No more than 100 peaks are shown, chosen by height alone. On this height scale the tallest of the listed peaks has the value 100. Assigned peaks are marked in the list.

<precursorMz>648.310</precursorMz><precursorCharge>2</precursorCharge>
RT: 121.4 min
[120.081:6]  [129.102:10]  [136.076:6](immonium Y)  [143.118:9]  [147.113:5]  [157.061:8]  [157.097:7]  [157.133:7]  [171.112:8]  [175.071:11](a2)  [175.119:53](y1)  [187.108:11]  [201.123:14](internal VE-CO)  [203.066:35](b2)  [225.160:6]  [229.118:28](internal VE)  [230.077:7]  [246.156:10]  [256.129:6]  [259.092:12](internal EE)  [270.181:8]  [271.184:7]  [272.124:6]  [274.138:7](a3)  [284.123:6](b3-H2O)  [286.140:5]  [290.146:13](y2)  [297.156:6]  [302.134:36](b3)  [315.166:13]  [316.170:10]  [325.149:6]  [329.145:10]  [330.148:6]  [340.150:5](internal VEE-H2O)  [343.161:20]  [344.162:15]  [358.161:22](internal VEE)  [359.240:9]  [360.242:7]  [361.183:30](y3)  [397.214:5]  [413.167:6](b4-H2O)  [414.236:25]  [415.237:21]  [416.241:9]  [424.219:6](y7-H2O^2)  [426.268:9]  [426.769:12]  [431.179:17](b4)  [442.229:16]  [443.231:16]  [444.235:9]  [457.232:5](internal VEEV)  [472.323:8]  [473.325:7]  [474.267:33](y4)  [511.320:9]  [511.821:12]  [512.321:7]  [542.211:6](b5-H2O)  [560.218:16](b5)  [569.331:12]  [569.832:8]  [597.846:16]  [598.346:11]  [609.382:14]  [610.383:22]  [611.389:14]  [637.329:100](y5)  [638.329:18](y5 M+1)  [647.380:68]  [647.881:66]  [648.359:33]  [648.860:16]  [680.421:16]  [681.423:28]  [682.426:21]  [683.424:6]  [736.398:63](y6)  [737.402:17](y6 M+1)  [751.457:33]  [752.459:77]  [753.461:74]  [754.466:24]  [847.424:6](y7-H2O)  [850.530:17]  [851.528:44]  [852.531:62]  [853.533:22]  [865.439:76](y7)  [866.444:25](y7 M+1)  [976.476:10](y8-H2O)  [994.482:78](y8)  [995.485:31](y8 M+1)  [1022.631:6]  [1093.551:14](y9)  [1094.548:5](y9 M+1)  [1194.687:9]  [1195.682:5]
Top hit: SDVEEVYLADR (firm)
Mods: none | Calculated monoisotopic mass: 1294.6041 Da | Bonds covered: 9 of 10 | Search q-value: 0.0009 | Precursor neutral mass: 1294.605 Da | Residues whose order the peaks leave open: S1-D2

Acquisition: Sample conditions: organism: Synechococcus; treatment: cyanophage infection. Proteins were proteolysed with trypsin. Instrument used: Q Exactive. Fragmentation used: HCD.